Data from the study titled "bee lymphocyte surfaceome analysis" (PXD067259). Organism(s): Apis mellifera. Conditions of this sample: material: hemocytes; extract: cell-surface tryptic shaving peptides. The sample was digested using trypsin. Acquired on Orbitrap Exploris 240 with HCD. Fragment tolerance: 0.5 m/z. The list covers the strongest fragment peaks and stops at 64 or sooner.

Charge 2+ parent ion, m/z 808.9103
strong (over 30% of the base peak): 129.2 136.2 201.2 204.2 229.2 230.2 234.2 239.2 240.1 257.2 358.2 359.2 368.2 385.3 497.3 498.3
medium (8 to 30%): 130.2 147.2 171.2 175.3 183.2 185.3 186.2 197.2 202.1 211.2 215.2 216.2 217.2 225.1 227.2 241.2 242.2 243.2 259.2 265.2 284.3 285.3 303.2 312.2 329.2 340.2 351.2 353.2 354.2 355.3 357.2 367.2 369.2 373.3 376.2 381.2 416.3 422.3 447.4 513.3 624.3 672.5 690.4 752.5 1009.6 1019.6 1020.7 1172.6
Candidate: VEELQSEIQNNVSK [fairly high]
Calculated mass: 1615.8053 Da | Precursor mass error: +0.4 ppm | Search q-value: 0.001 | Organism: Apis mellifera | Order not shown by the fragments: V1-E2, L4-N10, N11-V12
Matched peaks:
129.2,y1-H2O
147.2,y1
201.2,a2
211.2,b2-H2O
229.2,b2
234.2,y2
340.2,b3-H2O
358.2,b3
447.4,y4
672.5,y6-NH3